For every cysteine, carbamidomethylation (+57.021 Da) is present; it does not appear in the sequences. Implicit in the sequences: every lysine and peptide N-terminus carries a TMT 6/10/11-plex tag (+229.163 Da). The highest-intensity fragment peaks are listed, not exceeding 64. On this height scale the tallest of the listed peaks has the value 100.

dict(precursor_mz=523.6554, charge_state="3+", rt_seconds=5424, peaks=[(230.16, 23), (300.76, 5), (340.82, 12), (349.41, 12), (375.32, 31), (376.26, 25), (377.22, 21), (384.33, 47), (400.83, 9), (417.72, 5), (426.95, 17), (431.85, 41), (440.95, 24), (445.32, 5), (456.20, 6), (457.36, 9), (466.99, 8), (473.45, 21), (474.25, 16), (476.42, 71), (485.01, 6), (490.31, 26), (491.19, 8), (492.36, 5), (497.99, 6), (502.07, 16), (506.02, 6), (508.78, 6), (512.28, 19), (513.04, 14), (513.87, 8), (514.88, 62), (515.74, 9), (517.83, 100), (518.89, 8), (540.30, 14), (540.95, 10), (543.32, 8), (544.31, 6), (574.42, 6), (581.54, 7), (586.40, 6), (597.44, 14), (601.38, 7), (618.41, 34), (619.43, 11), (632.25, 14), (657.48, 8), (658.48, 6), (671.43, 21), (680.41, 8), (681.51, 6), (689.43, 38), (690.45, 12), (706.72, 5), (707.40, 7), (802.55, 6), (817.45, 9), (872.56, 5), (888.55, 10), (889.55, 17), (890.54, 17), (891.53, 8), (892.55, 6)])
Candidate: LSLHSIAQNK
Probability: 0.99
Modified residues: only the fixed ones | Theoretical neutral mass: 1567.9452 Da | Bonds covered: 7 of 9 | From protein: Guanine nucleotide exchange factor VAV2 (VAV2, P52735) | Residues: 115-124 | Organism: Homo sapiens
Identified fragments: 517.83: precursor-H2O+++, 476.42: b7++, 384.33: b5++, 431.85: b6-H2O++, 689.43: y4+, 618.41: y3+, 375.32: b5-H2O++, 490.31: y2+, 376.26: y1+, 440.95: b6++, 671.43: y4-H2O+, 889.55: y6+, 540.30: b8++, 597.44: b9++, 340.82: b4++, 690.45: y4+ iso1, 619.43: y3+ iso1, 491.19: y2+ iso1, 680.41: b4+, 543.32: b3+, 601.38: y3-NH3+, 802.55: y5+, 445.32: y6++, 872.56: y6-NH3+

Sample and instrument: The origin of the sample is Homo sapiens. Digestion enzyme: trypsin. The measurements used Orbitrap Fusion as the mass spectrometer and CID for fragmentation. Expect fragment mass errors of up to 0.5 m/z.